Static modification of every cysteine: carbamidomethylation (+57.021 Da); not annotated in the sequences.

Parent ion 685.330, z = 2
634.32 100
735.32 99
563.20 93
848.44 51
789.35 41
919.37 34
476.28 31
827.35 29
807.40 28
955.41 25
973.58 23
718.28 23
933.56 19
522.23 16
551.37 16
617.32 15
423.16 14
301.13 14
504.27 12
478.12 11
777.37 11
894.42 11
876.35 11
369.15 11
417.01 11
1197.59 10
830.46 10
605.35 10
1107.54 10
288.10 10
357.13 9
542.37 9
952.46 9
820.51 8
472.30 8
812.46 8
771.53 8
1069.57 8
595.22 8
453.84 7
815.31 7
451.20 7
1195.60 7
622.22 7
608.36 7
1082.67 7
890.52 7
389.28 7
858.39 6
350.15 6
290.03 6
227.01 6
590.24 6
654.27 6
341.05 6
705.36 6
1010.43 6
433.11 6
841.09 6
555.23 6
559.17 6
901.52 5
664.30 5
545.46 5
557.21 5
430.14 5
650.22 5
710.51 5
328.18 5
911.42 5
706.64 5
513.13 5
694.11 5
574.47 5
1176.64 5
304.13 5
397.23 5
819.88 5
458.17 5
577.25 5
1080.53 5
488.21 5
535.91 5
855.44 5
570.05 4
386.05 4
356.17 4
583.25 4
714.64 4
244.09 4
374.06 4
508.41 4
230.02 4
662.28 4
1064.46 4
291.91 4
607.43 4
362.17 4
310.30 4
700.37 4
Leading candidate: ATDYALTASWDR
Posterior probability: 0.99
Close rivals: none in contention
Modifications: none
Intensity explained: 54%
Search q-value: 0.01
Observed mass: 1368.645 Da
Order taken from the database: A1-T2
Peak annotations:
b3: 288.10
a4: 423.16
b4-H2O: 433.11
b4: 451.20
y3: 476.28
b5-H2O: 504.27
b5: 522.23
y4: 563.20
b6-H2O or y5-NH3: 617.32
y5: 634.32
y6-NH3 or b7-H2O: 718.28
y6: 735.32
b8-H2O: 789.35
b8: 807.40
y7-H2O: 830.46
y7: 848.44
b9-H2O: 876.35
b9: 894.42
y8-H2O: 901.52
y8: 919.37
y9-H2O: 1064.46
b10: 1080.53
b11: 1195.60
y10: 1197.59

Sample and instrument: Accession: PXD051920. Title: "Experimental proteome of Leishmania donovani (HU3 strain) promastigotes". Taxonomy: Leishmania donovani. The sample: strain: HU3; material: promastigote cells; time: mid-logarithmic growth phase; medium: RPMI with 10% fetal bovine serum and hemin. Digestion enzyme: trypsin. Which instrument? LTQ Orbitrap Velos. Fragments were measured at unit resolution, so match them within 0.5 m/z.